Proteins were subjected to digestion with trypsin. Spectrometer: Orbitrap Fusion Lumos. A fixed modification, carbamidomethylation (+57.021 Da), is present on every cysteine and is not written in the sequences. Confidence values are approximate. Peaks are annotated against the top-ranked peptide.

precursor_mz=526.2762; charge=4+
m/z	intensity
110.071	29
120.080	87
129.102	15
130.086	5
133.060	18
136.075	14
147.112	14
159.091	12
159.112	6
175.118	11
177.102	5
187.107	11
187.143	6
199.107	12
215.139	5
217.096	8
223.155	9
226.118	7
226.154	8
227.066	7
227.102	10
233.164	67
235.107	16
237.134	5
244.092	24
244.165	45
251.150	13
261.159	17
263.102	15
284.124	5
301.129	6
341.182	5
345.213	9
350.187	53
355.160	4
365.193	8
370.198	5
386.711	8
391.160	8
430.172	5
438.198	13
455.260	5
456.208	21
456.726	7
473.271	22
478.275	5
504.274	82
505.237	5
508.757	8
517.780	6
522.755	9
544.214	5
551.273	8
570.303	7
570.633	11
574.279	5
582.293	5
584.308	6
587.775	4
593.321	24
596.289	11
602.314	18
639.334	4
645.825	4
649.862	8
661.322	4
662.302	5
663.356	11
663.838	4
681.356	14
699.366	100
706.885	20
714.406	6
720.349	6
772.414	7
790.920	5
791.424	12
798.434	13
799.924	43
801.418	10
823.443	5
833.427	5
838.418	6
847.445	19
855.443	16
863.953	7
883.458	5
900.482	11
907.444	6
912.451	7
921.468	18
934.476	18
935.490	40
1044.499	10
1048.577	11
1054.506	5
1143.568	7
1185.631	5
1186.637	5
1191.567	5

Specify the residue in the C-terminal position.
K, that is, lysine.

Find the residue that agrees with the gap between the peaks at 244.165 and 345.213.
The peaks are 101.048 apart, matching threonine (T) with residue mass 101.048.

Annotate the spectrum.
immonium H: 110.071
immonium F: 120.080
y1-H2O: 129.102
y1-NH3: 130.086
y1: 147.112
immonium W: 159.091
int. TP: 199.107
int. IH-CO: 223.155
y2-H2O: 226.154
int. PE: 227.102
a2: 233.164
int. FD-CO: 235.107
int. HV: 237.134
int. DQ: 244.092
y2: 244.165
int. IH: 251.150
b2: 261.159
int. FD: 263.102
int. PEG: 284.124
int. WN: 301.129
y7-H2O++: 341.182
y3: 345.213
y7++: 350.187
int. PEGA: 355.160
int. NIH: 365.193
int. FDQ: 391.160
int. DQW: 430.172
y5-H2O: 455.260
int. PEGAT: 456.208
y5: 473.271
int. NIHI: 478.275
int. DQWN: 544.214
int. WNIH: 551.273
y11++: 593.321
y6: 602.314
y12++: 649.862
y7-H2O: 681.356
y7: 699.366
y13++: 706.885
y14-H2O++: 790.920
y8: 798.434
y14++: 799.924
y15-NH3++: 855.443
y15++: 863.953
y16++: 921.468
y9: 935.490
y10: 1048.577
b8: 1054.506
y11: 1185.631
y11 M+1: 1186.637

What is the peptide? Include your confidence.
IFDQWNIHIHVPEGATPK, almost certain

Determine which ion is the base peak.
The ion at m/z 699.366 is y7, corresponding to the last 7 residues (PEGATPK), charge 1+.